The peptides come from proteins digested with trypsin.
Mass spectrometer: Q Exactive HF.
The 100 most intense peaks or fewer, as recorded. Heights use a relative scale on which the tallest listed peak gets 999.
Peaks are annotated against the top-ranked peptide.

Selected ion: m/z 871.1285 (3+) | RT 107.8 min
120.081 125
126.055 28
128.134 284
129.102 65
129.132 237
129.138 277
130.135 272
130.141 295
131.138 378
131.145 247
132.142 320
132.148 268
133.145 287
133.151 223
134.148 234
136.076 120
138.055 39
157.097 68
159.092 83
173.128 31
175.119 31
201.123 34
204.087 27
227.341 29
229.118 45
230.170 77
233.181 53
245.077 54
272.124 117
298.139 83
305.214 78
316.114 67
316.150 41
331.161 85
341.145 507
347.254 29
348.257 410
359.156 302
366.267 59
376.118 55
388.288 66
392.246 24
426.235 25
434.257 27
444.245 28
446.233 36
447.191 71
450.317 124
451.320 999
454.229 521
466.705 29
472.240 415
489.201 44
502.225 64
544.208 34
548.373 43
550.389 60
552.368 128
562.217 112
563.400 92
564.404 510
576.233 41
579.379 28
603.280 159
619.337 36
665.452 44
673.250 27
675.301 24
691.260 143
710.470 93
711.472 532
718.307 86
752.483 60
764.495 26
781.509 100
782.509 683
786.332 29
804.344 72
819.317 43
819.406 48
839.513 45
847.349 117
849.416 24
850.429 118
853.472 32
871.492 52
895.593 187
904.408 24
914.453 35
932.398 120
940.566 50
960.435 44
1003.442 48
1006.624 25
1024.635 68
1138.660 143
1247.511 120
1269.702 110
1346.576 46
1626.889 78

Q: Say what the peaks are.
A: y(1) +K[TMTpro] at 451.320; y(2) +T at 552.368; y(3) +L at 665.452; y(4) +S at 752.483; y(5) +S at 839.513; y(6) +T at 940.566; b(1) +[TMTpro]-E at 434.257; b(4) +M[Oxidation]SC[Trioxidation] at 819.317; b(5) +I at 932.398; b(6) +A at 1003.442; b(8) +ED at 1247.511; b(9) +V at 1346.576; a(5) at 904.408; intact tag at 305.214; tag reporter at 128.134; tag reporter at 129.132; tag reporter at 129.138; tag reporter at 130.135; tag reporter at 130.141; tag reporter at 131.138; tag reporter at 131.145; tag reporter at 132.142; tag reporter at 132.148; tag reporter at 133.145; tag reporter at 133.151; tag reporter at 134.148

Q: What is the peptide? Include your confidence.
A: [TMTpro]-EM[Oxidation]SC[Trioxidation]IAEDVIIVTSSLTK[TMTpro] [90%]

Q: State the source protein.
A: Coatomer subunit gamma-1 (Copg1, Q4AEF8), residues 94 to 111.

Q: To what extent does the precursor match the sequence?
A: The error is +0.3 ppm, given a calculated m/z of 871.1282.

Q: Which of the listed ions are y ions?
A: y1, y2, y3, y4, y5 and y6.

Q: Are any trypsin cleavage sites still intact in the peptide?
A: No missed sites.